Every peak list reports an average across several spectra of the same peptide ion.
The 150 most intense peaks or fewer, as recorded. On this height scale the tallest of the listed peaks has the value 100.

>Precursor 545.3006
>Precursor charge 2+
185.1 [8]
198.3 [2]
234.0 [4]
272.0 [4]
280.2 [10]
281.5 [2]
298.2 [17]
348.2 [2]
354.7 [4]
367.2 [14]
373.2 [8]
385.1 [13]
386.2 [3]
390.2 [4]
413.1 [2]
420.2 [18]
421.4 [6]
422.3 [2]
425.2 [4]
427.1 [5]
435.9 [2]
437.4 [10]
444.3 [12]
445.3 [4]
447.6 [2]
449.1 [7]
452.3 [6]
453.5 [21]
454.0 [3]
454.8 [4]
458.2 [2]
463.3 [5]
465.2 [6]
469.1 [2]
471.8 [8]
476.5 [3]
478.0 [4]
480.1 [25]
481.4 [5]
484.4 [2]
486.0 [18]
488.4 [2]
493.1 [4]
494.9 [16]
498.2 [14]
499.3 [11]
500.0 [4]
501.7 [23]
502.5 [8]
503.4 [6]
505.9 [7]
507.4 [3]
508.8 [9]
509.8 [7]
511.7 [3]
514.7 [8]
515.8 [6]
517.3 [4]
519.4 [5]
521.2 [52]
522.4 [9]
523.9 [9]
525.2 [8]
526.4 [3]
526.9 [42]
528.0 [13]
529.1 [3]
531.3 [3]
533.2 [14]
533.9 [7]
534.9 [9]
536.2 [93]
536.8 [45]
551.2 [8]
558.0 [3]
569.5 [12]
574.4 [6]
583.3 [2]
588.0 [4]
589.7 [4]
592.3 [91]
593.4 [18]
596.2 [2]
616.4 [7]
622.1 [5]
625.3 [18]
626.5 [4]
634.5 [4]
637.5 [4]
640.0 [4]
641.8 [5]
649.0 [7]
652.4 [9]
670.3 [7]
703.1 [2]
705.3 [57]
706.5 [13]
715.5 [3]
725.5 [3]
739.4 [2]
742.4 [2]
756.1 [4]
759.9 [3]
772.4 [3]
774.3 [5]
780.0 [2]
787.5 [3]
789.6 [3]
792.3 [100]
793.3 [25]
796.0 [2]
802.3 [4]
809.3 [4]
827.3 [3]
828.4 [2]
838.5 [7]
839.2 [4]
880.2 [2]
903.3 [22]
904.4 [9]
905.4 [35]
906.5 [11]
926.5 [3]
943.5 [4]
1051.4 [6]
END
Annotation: 185.1: b2; 234.0: y2; 280.2: b3-H2O; 298.2: b3; 367.2: b4-H2O; 385.1: b4; 386.2: b4 13C; 420.2: y3; 421.4: y3 13C; 444.3: y8-H2O^2+; 480.1: b5-H2O; 498.2: b5; 501.7: y9^2+; 521.2: y4; 536.2: parent-H2O^2+; 551.2: b6-H2O; 592.3: y5; 593.4: y5 13C; 670.3: b7; 705.3: y6; 774.3: y7-H2O; 792.3: y7; 793.3: y7 13C; 905.4: y8; 906.5: y8 13C; 943.5: b9
Putative peptide: SPLSLATWSK (0.99)
Formula: C50H80N12O15 | Monoisotopic mass: 1088.5866 Da | Intensity explained: 52% | Bond coverage: 9 of 9 | Protein match: Chromatin-remodeling ATPase INO80 (ino80, O14148)

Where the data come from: The sample material stems from Schizosaccharomyces pombe. Fragmentation by CID. Low-resolution MS/MS; allow 0.5 m/z on fragment masses.